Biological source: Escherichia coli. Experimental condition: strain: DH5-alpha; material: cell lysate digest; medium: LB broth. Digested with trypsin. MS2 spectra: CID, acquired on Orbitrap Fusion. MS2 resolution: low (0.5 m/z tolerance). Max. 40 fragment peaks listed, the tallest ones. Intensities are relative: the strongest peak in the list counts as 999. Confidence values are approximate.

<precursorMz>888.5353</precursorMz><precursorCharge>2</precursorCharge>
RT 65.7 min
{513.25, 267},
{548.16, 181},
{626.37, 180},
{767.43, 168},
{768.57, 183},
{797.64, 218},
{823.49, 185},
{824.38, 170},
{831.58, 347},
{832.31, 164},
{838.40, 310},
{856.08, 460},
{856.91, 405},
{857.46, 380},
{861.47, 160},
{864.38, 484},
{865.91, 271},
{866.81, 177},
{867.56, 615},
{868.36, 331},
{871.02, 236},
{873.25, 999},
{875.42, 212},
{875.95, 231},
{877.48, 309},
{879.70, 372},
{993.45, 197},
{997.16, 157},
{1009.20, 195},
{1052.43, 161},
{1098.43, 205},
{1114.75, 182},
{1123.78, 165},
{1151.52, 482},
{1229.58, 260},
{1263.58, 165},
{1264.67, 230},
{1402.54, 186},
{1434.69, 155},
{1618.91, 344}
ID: (+229.16)-IAVIGLTTDDTAK(+229.16) (good)
Modifications: a TMT 6/10/11-plex tag on the N-terminus and a TMT 6/10/11-plex tag on K13 | Calculated mass: 1775.0446 Da | Precursor mass error: +6.4 ppm | Explained intensity: 14% | Bond coverage: 3 of 12 | Protein match: Protein UshA (ushA, P07024) | Residues: 165-177 | Taxon: Escherichia coli | Residues the ladder does not order: I1-V3, G5-D10, T11-K13
Assignments:
- y3, 548.16
- y10, 1263.58
- b3, 513.25
- b4, 626.37
- y6-H2O, 861.47
- a6, 768.57
- prec-H2O^2, 879.70